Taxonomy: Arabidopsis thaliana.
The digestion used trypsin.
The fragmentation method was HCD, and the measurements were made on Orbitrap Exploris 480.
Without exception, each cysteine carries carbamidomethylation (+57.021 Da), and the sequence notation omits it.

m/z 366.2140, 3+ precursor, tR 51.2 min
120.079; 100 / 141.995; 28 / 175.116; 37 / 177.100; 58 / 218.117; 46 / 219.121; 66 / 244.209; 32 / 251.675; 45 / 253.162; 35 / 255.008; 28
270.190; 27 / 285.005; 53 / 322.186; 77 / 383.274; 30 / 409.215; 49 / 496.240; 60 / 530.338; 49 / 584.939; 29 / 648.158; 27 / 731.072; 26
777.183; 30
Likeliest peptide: LRLFASSFR - 90%; or IRLFASSFR - 5%
Modifications: none
Molecular formula: C51H81N15O12
Calculated mass: 1095.6189 Da
Intensity explained: 50%
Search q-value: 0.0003
Neutral mass: 1095.620 Da
Order taken from the database: L1-R2
What each peak is, assuming the first: imm. F = 120.079; y1 = 175.116; b2-NH3 = 253.162; b2 = 270.190; y2 = 322.186; b3 = 383.274; y3 = 409.215; y4 = 496.240; b4 = 530.338